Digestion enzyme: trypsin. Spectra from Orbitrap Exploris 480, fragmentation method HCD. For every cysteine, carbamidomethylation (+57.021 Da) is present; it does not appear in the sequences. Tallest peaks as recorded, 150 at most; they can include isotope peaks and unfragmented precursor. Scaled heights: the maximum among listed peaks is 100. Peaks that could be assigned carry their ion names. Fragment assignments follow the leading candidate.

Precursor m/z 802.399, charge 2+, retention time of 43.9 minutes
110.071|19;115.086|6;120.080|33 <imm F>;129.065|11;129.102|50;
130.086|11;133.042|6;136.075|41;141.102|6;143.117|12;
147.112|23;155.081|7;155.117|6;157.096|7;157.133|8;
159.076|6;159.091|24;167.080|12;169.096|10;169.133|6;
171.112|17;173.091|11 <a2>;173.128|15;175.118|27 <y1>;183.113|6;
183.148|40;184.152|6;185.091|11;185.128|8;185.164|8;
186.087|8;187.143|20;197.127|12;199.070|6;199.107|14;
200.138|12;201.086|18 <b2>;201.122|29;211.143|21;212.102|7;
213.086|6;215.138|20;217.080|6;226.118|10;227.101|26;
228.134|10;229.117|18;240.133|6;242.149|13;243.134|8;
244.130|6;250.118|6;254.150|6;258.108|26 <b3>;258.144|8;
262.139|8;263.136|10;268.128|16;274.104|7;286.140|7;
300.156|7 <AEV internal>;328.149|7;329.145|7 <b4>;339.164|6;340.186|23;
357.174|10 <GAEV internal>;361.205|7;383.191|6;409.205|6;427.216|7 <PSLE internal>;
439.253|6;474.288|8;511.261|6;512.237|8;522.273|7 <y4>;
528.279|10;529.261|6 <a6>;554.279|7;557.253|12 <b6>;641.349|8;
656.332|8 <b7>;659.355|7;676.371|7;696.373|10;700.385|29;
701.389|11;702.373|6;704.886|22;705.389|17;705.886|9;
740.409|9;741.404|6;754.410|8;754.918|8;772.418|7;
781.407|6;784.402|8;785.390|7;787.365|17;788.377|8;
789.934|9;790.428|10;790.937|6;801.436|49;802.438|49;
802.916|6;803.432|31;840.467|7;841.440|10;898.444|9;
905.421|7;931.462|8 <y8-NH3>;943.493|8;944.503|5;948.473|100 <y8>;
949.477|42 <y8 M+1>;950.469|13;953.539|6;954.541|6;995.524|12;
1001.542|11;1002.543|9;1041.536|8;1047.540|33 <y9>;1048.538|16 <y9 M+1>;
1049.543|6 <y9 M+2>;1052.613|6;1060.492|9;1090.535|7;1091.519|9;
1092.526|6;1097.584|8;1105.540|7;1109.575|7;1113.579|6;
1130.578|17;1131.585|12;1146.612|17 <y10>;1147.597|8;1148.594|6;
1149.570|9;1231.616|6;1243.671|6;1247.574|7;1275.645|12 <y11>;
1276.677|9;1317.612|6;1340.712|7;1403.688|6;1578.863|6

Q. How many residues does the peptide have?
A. Residue count: 15.

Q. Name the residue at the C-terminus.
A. R, arginine.

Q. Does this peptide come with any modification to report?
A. No, none to report.

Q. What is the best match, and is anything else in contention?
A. AEGAEVVPSLEEAFR
How sure: 99%

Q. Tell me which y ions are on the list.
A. y1, y4, y8, y9, y10 and y11.

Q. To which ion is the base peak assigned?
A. The annotation at m/z 948.473 is y8, which stands for the last 8 residues (PSLEEAFR), charge 1+.

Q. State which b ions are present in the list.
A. b2, b3, b4, b6 and b7.

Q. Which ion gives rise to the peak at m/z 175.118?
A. Ion y1 is the peak at m/z 175.118: the last residue (R), charge 1+.